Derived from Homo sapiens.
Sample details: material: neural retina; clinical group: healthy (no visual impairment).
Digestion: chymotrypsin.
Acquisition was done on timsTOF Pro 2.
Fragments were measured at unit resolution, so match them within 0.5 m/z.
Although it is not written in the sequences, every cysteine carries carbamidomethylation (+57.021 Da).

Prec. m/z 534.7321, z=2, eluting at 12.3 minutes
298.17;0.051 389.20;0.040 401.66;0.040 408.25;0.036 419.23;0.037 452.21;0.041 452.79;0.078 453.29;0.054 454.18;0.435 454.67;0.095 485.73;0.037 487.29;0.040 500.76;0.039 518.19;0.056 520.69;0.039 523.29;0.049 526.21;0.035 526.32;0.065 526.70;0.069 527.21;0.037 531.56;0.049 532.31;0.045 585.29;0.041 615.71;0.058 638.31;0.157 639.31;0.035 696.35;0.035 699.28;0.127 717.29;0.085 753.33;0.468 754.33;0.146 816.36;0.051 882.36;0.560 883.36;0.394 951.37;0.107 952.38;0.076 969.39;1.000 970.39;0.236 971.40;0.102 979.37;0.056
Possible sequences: {"VSEDDRNSF": "high, 99%"}
Mods: none
Calculated mass: 1067.4520 Da
Protein: Heat shock 70 kDa protein 4 (HSPA4, P34932)
Protein's organism: Homo sapiens
Measured neutral mass: 1067.450 Da
Order not shown by the fragments: R6-N7, S8-F9
Assigned peaks: b3-H2O+ 298.17, a5+ 518.19, y4+ 523.29, y5+ 638.31, y5+ 13C 639.31, y6+ 753.33, y6+ 13C 754.33, b7+ 816.36, y7+ 882.36, y7+ 13C 883.36, y8-H2O+ 951.37, y8+ 969.39, y8+ 13C 970.39